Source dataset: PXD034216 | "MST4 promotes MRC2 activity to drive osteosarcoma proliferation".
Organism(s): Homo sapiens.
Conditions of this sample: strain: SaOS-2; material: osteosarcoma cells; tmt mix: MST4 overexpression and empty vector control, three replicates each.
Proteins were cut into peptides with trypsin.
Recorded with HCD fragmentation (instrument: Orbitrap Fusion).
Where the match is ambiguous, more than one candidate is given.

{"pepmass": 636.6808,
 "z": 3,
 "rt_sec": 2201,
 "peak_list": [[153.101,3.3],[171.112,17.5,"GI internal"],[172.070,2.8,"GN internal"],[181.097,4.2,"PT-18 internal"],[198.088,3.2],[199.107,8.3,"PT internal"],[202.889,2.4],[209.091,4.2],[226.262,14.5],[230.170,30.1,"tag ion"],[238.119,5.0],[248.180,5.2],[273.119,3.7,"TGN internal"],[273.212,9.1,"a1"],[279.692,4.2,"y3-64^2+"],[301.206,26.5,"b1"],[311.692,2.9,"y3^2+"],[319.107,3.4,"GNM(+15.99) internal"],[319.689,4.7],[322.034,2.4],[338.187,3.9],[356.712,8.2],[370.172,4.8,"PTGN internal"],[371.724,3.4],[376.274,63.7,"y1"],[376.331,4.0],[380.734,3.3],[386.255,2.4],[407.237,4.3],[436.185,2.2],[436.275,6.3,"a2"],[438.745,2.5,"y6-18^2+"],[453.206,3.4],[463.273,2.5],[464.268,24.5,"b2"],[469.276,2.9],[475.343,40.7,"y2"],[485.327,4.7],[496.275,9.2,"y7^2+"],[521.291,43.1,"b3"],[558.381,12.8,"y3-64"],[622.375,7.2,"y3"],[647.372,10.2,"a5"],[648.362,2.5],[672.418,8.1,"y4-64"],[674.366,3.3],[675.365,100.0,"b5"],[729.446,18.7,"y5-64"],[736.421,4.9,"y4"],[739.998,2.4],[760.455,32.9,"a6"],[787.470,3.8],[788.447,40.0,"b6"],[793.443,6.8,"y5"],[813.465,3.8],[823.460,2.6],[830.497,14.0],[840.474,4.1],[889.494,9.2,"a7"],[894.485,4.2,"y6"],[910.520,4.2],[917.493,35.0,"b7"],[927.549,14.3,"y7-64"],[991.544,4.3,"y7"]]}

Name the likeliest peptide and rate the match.
(+229.16)-AYGPGIEPTGNM(+15.99)VK(+229.16) [99%]

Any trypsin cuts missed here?
Zero missed sites.

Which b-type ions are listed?
b1, b2, b3, b5, b6 and b7.

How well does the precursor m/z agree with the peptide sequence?
Taking 636.6816 as the calculated m/z, the error equals -1.2 ppm.